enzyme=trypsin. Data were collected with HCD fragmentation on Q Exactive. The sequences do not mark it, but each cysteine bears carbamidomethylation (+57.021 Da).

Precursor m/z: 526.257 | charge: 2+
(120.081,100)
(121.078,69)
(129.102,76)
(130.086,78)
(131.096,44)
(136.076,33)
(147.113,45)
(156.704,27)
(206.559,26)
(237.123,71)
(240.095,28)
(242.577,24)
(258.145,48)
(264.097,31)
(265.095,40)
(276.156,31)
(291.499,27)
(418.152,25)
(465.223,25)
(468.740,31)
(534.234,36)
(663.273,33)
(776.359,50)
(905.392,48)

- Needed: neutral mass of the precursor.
  1050.499 Da, which is the difference m/z − 1.00728 multiplied by 2.

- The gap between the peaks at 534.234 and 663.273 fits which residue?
  The step is 129.039; glutamate (E) has residue mass 129.043 and matches it.

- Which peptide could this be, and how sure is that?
  #1 DRFDEIEK (very strong)

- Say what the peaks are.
  147.11 y1, 276.16 y2, 468.74 y7++, 534.23 b4, 663.27 b5, 776.36 b6, 905.39 b7, 129.10 y1-H2O, 130.09 y1-NH3, 258.15 y2-H2O, 120.08 imm(F)

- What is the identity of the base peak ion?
  The signal at m/z 120.081 is annotated imm(F): the immonium ion of phenylalanine.